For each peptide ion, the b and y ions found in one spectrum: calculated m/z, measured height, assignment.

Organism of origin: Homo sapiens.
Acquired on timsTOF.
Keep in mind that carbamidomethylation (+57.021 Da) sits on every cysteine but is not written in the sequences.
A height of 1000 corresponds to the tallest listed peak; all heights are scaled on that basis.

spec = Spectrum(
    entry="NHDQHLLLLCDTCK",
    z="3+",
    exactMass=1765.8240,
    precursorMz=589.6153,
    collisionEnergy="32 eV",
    Mz=np.array([307.143,316.630,367.136,373.172,429.714,486.257,495.195,523.218,632.254,683.249,745.338,796.333,826.898,858.422,909.417,971.506,1022.501,1135.585]),
    RelativeIntensity=np.array([550,751,598,1000,509,385,414,533,414,112,249,172,527,325,420,195,426,320]),
    annotation=["y2","b5++","b3","b6++","b7++","b8++","b4","y4","b5","y5","b6","y6","y13++","b7","y7","b8","y8","y9"]
)

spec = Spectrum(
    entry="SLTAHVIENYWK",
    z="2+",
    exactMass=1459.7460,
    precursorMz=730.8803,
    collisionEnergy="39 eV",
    Mz=np.array([302.171,333.192,373.208,496.255,510.267,609.336,610.298,722.420,739.341,851.462,852.425,951.493,965.505,1088.552,1128.568,1159.589,1260.637]),
    RelativeIntensity=np.array([1000,702,88,263,746,456,658,298,570,631,684,947,605,447,438,649,237]),
    annotation=["b3","y2","b4","y3","b5","b6","y4","b7","y5","b8","y6","y7","b9","y8","b10","y9","y10"]
)

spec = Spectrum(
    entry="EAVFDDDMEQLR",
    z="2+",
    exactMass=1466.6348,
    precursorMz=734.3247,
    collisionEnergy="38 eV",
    Mz=np.array([201.087,288.203,300.155,416.262,447.224,545.304,562.251,676.345,677.278,791.372,792.305,906.399,1021.425,1168.494,1267.562]),
    RelativeIntensity=np.array([830,333,366,177,484,935,464,1000,425,333,222,359,595,431,235]),
    annotation=["b2","y2","b3","y3","b4","y4","b5","y5","b6","y6","b7","y7","y8","y9","y10"]
)

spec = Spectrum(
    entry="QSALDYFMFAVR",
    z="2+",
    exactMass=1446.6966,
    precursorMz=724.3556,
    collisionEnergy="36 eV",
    Mz=np.array([287.135,345.224,400.219,492.293,515.246,623.333,678.309,770.402,933.465,1048.492,1161.576,1232.613]),
    RelativeIntensity=np.array([801,339,339,684,333,392,450,1000,363,53,175,181]),
    annotation=["b3","y3","b4","y4","b5","y5","b6","y6","y7","y8","y9","y10"]
)

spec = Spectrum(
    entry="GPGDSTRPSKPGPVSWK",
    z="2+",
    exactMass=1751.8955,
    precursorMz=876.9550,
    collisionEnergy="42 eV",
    Mz=np.array([327.130,420.224,616.345,770.420,1080.543]),
    RelativeIntensity=np.array([1000,677,1000,569,631]),
    annotation=["b4","y3","y5","y7","b11"]
)

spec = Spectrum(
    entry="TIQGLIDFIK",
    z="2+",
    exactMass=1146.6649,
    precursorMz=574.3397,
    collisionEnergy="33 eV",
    Mz=np.array([260.197,343.198,407.265,522.292,635.376,741.414,748.460,805.482,933.540,1046.625]),
    RelativeIntensity=np.array([540,372,1000,858,558,558,416,398,478,80]),
    annotation=["y2","b3","y3","y4","y5","b7","y6","y7","y8","y9"]
)

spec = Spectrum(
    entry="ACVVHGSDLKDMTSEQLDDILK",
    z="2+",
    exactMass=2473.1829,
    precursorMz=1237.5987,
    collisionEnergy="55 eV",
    Mz=np.array([260.197,373.281,488.308,567.271,716.419,826.351,939.435,1060.552,1182.557,1313.598]),
    RelativeIntensity=np.array([929,774,1000,476,738,774,452,155,738,667]),
    annotation=["y2","y3","y4","b5","y6","b8","b9","y9","b11","b12"]
)

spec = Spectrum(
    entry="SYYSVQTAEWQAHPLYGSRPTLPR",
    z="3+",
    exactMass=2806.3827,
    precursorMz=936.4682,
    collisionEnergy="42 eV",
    Mz=np.array([501.198,628.859,697.389,732.907,796.936,829.373,954.497,990.016,1040.540,1104.569,1197.619]),
    RelativeIntensity=np.array([294,1000,215,448,479,472,184,251,663,405,675]),
    annotation=["b4","y11++","y12++","y13++","y14++","b7","y16++","y17++","y18++","y19++","y21++"]
)

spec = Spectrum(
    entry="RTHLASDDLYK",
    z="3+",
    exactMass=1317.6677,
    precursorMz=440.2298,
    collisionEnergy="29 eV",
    Mz=np.array([258.156,290.172,310.176,391.201,395.215,448.715,505.257,508.299,538.287,579.336,666.368,740.346,781.395,811.383,896.422,1009.506]),
    RelativeIntensity=np.array([207,497,676,458,1000,441,363,659,307,419,229,458,335,363,604,302]),
    annotation=["b2","b5++","y2","b7++","b3","b8++","b9++","b4","y4","b5","b6","y6","b7","y7","b8","b9"]
)

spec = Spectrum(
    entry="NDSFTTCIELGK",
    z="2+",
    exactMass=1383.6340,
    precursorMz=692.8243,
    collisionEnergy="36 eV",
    Mz=np.array([317.109,317.218,446.261,464.178,559.345,565.225,666.273,719.376,820.423,921.471,1068.430,1068.539,1155.571,1270.598]),
    RelativeIntensity=np.array([258,247,391,232,129,151,162,288,675,1000,258,184,306,177]),
    annotation=["b3","y3","y4","b4","y5","b5","b6","y6","y7","y8","b9","y9","y10","y11"]
)

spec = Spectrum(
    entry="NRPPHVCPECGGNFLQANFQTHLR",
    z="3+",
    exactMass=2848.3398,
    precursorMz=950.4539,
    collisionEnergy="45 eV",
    Mz=np.array([431.211,624.274,701.384,738.317,801.437,811.851,861.415,868.393,915.480,986.517,994.973,1114.575,1227.659,1475.627]),
    RelativeIntensity=np.array([881,497,166,1000,424,311,305,563,344,305,629,530,232,79]),
    annotation=["b7++","b10++","b6","b13++","y6","b14++","b7","b15++","y7","y8","y17++","y9","y10","b13"]
)